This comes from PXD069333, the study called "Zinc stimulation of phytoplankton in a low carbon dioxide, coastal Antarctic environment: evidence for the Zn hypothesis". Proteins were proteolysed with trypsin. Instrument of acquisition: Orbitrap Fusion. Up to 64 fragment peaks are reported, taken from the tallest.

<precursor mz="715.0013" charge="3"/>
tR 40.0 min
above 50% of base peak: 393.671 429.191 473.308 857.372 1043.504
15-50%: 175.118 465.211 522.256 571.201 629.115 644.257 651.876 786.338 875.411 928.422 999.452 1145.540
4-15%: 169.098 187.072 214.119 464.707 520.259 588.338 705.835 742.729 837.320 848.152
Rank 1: DRDAADAAAAATPAGDDDPTKK
Match confidence: high
Precursor error: -0.2 ppm | Matched intensity: 79% | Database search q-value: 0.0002
Assigned peaks: 169.10: PA internal, 187.07: DA internal, 214.12: AAA internal, 393.67: b8^2+, 429.19: b9^2+, 464.71: b10^2+, 465.21: y9-NH3^2+, 473.31: y4, 522.26: y10^2+, 571.20: PAGDDD internal, 588.34: y5, 644.26: b6, 705.84: y15-H2O^2+, 786.34: b8, 857.37: b9, 875.41: y8, 928.42: b10, 999.45: b11, 1043.50: y10